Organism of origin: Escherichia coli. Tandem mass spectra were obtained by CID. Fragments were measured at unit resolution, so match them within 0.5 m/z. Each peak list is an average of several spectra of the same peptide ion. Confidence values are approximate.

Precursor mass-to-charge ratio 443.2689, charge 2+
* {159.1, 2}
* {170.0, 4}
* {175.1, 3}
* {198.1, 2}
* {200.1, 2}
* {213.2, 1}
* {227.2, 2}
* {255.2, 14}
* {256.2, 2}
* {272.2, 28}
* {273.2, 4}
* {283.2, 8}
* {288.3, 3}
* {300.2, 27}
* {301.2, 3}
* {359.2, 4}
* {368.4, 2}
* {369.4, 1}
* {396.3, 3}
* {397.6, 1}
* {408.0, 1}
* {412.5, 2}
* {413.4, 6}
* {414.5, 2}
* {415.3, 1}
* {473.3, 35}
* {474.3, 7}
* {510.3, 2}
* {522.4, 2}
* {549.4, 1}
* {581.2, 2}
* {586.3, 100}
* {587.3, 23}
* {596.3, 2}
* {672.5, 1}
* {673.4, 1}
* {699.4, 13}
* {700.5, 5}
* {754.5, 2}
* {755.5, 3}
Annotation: y1 +R (175.1), y2 +I (288.3), y3 +A (359.2), y4 +N (473.3), y5 +I (586.3), y6 +L (699.4), b2 +WL (300.2), b3 +I (413.4), a2 (272.2), b3 13C (414.5), y4 13C (474.3), y5 13C (587.3), y6 13C (700.5)
Top hit: WLINAIR
Match confidence: confident, 99%
Modified residues: none | Backbone bonds with an ion: 6 of 6 | Species: Escherichia coli